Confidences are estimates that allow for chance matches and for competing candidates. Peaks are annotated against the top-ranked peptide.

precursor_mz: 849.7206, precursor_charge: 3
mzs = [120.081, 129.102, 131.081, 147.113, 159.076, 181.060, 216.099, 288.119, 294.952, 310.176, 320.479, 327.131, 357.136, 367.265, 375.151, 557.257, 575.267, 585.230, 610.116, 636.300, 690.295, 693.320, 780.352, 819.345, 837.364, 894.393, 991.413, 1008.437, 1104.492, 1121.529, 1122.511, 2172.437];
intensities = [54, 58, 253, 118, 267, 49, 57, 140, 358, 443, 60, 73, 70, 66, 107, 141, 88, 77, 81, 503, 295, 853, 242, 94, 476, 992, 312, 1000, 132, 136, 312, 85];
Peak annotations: 1008.437 [y11] | 894.393 [y10] | 693.320 [y7] | 636.300 [y6] | 837.364 [b8] | 310.176 [y2] | 991.413 [y11-17] | 690.295 [b7] | 159.076 [b2] | 131.081 [a2] | 780.352 [y8] | 557.257 [b6-18] | 288.119 [b3] | 1121.529 [y12] | 1104.492 [y12-17] | 147.113 [y1] | 375.151 [b4] | 819.345 [b8-18] | 575.267 [b6] | 327.131 [int. PGGD] | 129.102 [y1-18] | 216.099 [int. SQ] | 120.081 [imm. F]
Potential peptides:
1. SAESSLDFSQSSSLLNGGSGPGGDYK (0.99)
Modified residues: none; Elemental formula: C106H163N29O44; Calculated mass: 2546.1409 Da; Explained intensity: 86%; Bond coverage: 14 of 25; Protein: Neurofilament medium polypeptide (NEFM, P07197); Position in protein: 70-95; Organism: Homo sapiens; Precursor neutral mass: 2546.140 Da; Order taken from the database: S1-A2, S5-L6, S9-L14, P21-D24

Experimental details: Organism of origin: Homo sapiens. Frag. method: HCD.